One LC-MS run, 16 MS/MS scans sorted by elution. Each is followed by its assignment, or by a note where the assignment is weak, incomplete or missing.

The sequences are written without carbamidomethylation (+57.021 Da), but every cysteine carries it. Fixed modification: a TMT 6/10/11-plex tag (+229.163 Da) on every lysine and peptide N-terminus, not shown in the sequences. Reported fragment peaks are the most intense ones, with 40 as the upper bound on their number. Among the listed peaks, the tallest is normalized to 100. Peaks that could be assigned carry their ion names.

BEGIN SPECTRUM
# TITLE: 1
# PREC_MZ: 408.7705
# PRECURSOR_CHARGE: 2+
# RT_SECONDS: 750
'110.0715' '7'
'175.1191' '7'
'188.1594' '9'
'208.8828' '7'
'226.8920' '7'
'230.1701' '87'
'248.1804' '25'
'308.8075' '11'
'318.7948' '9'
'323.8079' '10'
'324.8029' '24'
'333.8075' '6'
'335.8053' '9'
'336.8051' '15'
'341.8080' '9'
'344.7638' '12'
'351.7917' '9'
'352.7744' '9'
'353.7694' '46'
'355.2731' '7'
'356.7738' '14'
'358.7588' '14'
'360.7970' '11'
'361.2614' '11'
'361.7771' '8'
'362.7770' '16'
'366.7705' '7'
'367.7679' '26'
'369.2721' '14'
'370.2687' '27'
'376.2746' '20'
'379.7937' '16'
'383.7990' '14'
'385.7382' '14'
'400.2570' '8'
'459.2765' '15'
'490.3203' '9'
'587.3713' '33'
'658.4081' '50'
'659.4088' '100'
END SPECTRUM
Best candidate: no peptide assigned

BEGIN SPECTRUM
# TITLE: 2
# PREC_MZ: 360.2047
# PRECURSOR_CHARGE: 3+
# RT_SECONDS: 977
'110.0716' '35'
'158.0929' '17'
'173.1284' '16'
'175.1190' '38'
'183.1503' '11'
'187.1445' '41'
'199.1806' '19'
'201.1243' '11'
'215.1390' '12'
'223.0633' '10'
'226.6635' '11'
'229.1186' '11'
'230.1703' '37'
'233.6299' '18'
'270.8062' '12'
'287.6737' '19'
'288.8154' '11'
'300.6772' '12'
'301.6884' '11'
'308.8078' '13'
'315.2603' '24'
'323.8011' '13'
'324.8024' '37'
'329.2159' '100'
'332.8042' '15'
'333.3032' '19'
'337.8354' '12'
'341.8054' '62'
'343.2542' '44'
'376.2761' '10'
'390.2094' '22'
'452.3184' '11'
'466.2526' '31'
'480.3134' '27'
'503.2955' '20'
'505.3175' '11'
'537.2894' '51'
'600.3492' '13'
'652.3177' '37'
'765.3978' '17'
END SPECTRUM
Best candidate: not identified

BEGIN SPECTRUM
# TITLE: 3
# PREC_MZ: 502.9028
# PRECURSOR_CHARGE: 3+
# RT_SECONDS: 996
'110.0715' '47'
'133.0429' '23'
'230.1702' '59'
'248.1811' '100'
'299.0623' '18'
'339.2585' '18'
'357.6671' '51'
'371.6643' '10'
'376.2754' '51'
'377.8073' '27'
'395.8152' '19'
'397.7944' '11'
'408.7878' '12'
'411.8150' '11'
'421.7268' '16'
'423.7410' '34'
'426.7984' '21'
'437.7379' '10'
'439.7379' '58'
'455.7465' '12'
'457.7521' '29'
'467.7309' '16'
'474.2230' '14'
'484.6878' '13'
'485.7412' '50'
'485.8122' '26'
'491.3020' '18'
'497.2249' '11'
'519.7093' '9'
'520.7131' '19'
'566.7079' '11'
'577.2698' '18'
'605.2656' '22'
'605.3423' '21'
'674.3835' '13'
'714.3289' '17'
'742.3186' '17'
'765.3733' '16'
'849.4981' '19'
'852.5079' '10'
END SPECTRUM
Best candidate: no confident match

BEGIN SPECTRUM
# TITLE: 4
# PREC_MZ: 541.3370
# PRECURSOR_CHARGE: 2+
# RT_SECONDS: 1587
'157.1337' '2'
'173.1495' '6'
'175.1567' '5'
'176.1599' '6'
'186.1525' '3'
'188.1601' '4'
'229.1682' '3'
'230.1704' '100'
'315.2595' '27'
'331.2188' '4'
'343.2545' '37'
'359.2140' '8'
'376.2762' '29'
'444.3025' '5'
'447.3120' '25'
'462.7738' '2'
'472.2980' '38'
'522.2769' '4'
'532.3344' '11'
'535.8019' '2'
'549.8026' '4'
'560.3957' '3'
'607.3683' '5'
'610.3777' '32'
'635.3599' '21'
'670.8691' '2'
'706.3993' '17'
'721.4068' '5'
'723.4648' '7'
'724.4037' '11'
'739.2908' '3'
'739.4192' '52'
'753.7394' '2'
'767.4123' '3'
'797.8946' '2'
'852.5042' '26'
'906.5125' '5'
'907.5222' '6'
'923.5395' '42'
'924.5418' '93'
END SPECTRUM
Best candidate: unidentified

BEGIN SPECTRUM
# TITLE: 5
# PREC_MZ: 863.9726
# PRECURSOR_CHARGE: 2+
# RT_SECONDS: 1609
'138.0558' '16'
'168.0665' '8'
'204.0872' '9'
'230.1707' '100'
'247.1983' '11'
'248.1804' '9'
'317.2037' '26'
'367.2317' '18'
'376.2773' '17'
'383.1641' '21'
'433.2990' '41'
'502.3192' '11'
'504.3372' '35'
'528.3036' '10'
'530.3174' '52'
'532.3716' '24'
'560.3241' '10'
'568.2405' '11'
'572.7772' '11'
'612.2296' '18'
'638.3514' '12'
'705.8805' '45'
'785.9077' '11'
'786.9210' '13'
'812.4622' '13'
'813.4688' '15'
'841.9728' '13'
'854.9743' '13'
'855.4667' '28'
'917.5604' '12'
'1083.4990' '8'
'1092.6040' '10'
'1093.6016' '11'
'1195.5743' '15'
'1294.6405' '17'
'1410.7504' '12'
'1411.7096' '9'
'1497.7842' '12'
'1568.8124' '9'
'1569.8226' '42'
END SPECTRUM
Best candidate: unidentified

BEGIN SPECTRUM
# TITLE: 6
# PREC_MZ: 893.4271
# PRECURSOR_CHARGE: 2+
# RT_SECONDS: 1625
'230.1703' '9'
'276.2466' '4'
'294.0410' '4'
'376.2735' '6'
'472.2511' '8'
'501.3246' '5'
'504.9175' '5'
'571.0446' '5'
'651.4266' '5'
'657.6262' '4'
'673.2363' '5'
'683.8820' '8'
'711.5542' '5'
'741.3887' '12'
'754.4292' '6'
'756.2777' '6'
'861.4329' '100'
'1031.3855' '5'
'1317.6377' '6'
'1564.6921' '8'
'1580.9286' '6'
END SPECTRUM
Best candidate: unknown

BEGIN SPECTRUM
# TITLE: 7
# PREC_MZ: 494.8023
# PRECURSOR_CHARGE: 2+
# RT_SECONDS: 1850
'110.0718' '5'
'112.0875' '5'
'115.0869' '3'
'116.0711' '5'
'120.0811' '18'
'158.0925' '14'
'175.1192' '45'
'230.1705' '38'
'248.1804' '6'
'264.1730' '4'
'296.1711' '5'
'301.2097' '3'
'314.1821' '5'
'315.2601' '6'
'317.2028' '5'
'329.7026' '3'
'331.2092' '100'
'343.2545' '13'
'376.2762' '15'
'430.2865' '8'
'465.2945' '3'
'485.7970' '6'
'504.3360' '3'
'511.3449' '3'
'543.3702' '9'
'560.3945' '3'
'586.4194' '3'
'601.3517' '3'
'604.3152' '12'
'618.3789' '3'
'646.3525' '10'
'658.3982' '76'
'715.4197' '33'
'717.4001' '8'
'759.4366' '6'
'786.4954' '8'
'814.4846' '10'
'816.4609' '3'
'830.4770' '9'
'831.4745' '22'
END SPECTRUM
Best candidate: unidentified

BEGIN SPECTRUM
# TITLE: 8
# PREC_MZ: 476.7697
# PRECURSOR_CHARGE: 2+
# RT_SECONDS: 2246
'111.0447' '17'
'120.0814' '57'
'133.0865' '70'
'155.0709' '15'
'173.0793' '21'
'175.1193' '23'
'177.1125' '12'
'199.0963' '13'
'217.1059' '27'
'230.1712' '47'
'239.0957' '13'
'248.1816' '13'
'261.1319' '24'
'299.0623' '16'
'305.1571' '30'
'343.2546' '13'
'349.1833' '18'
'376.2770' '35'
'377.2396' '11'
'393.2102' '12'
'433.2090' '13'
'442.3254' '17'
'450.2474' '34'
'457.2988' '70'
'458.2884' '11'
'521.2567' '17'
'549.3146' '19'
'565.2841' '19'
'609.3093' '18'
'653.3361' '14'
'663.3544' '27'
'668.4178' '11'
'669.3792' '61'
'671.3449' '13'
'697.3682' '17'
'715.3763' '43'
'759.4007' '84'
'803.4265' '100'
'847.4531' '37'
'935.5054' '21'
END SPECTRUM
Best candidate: no reliable match

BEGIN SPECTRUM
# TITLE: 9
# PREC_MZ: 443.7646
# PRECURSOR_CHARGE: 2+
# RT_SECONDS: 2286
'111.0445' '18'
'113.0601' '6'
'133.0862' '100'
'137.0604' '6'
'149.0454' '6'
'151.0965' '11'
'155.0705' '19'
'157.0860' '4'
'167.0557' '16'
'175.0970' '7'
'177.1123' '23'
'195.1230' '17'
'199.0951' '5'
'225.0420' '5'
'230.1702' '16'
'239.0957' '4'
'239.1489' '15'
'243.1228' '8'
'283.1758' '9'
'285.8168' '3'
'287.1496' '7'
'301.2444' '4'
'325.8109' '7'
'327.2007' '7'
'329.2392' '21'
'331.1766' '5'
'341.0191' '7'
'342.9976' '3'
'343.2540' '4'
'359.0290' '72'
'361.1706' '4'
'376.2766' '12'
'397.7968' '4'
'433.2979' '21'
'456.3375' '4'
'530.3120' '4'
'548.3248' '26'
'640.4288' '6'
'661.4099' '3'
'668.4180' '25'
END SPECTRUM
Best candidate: unknown

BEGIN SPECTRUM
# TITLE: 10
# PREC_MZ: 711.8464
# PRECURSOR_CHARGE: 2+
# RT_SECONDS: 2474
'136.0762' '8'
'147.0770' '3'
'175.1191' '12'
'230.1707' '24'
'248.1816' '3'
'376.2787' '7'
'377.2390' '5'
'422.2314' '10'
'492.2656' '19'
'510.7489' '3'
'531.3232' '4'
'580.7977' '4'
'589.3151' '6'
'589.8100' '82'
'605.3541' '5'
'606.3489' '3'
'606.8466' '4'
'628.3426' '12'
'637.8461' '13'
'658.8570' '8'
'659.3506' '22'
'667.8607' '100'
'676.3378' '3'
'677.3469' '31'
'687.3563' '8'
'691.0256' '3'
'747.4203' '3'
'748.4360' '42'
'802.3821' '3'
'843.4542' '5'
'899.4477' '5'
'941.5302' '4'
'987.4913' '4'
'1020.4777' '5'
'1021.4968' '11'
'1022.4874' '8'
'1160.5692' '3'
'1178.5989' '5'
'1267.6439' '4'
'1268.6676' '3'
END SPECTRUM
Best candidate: unidentified

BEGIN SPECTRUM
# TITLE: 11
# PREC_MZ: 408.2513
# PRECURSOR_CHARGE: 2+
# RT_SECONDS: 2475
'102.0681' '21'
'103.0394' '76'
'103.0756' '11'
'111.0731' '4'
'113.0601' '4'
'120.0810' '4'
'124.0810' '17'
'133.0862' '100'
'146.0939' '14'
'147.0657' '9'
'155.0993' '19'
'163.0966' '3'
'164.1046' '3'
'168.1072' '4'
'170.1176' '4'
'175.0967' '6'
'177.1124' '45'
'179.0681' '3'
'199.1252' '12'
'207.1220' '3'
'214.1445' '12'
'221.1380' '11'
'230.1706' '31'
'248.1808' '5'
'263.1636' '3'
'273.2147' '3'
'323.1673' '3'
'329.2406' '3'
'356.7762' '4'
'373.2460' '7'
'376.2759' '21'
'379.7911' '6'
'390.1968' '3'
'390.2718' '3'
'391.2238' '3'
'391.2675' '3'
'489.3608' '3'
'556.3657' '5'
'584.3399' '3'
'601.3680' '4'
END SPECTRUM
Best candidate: unassigned

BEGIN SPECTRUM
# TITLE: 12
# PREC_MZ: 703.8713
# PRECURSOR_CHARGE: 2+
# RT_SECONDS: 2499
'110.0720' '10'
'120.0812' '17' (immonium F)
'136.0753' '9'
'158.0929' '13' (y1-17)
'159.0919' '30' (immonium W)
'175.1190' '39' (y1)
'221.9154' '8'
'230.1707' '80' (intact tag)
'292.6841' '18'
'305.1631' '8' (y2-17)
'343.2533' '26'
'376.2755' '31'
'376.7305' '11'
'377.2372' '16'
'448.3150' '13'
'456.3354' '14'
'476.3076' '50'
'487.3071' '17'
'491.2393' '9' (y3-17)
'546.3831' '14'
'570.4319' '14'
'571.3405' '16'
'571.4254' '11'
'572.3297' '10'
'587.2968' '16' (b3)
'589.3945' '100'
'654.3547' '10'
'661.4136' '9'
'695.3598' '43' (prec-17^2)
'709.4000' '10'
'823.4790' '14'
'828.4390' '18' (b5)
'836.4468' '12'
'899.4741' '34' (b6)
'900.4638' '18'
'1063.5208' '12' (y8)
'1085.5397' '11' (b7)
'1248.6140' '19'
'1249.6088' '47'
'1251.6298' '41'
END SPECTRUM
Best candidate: NENLQAWFR - fairly high, 85%; alternatively something else - very low, 15%
PTMs: only the fixed ones | Precursor mass error: -1.8 ppm | Residues the ladder does not order: E2-N3, L4-Q5

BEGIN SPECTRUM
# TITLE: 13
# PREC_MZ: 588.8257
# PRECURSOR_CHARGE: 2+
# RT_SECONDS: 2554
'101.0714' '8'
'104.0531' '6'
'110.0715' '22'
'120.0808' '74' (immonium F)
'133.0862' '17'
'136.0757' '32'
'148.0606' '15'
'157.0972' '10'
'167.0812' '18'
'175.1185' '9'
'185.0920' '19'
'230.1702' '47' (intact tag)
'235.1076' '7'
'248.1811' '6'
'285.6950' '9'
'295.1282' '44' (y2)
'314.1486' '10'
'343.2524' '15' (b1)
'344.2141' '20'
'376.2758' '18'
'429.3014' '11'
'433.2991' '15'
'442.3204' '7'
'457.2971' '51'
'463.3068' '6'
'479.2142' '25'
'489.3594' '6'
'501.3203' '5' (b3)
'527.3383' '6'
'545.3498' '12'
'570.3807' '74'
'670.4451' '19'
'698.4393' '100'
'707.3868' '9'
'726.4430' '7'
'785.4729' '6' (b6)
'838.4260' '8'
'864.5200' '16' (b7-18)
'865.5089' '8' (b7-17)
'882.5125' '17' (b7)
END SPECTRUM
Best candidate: LTGAVNPEF - very low, 25%; alternatively GGLGRGAM[Oxidation]GR - very low, 5%; alternatively something else - medium, 70%
More than one sequence is compatible with the scan.

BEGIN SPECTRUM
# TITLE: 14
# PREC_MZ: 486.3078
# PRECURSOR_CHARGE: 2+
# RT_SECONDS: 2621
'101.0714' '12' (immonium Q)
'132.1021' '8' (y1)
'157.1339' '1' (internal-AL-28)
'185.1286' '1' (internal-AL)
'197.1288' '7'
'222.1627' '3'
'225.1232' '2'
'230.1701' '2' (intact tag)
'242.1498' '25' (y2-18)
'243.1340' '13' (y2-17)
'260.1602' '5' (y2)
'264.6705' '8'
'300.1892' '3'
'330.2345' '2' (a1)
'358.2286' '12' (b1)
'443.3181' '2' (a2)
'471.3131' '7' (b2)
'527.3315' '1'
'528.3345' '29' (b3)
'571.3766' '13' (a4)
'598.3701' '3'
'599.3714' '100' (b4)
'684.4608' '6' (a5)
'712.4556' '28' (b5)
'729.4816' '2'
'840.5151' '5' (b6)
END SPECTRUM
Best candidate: QIGALQL - fairly high, 90%
PTMs: only the fixed ones | Precursor mass error: -0.4 ppm | Residues the ladder does not order: none

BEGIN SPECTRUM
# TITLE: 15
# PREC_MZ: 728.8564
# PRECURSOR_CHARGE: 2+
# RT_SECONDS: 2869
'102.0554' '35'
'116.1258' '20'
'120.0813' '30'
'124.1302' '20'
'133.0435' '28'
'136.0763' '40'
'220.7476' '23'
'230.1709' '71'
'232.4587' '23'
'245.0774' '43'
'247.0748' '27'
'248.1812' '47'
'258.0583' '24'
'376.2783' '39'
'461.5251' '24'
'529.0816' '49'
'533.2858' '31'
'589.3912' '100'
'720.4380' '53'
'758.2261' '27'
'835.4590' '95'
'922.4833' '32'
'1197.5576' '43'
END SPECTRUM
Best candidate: no peptide assigned

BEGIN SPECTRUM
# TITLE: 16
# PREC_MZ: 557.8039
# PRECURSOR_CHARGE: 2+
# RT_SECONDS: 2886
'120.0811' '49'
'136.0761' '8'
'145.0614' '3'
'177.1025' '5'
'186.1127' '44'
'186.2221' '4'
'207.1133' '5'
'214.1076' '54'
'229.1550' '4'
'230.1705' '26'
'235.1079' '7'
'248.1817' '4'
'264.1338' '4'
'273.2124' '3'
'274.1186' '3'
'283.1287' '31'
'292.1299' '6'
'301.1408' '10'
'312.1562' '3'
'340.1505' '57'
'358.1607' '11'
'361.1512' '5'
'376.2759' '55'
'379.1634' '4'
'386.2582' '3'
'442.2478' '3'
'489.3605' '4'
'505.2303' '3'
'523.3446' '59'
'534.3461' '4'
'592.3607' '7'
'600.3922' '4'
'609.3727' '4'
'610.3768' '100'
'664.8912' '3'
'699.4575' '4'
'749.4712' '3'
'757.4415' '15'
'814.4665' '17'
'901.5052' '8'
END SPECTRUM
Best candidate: unassigned

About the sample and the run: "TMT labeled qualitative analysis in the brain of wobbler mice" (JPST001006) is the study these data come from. Source organism: Mus musculus. Brain proteins digested, TMT-labelled, pooled, high-pH reversed-phase fractionated; LC-MS/MS on Q Exactive. The protein sample was treated with trypsin for digestion. Acquisition instrument: Q Exactive.